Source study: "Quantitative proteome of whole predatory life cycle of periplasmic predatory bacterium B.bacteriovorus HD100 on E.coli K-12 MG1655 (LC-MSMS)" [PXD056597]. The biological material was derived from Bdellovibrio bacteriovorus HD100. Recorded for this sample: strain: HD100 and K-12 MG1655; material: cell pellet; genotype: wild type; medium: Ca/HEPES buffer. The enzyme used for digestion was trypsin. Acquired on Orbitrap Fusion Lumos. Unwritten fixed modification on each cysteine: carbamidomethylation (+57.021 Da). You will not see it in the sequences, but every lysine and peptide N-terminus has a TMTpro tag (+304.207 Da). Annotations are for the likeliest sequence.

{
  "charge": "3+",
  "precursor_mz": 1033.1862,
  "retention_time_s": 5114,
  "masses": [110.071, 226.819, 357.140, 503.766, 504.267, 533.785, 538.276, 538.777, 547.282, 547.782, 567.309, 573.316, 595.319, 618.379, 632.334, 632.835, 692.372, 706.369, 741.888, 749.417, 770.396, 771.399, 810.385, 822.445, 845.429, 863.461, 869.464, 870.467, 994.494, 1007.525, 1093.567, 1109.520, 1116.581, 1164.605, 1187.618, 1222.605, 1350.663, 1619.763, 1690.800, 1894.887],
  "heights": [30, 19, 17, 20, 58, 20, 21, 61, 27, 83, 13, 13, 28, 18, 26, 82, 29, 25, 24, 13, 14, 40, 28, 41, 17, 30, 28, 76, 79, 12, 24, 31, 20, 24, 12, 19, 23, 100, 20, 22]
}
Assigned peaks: 357.140 is internal PSGD | 573.316 is y5+ | 618.379 is b3+ | 749.417 is b4+ | 845.429 is y8+ | 863.461 is b5+ | 994.494 is b6+ | 1093.567 is b7+ | 1116.581 is y11+ | 1164.605 is b8+ | 1187.618 is y12+
Ranking:
- AELMNMVAPSGDVYQAGTLSANPIGMR - fairly confident
PTMs: only the fixed ones; Molecular formula: C126[13C]7H218N34[15N]2O42S3; Precursor error: +0.0 ppm; Backbone bonds with an ion: 10 of 26; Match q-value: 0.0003; Protein: Glutamate-1-semialdehyde 2,1-aminomutase (hemL, Q6MHT9); Protein's organism: Bdellovibrio bacteriovorus; Neutral mass: 3096.537 Da; Order taken from the database: A1-L3, P9-Q15, G17-L19, S20-N22, P23-R27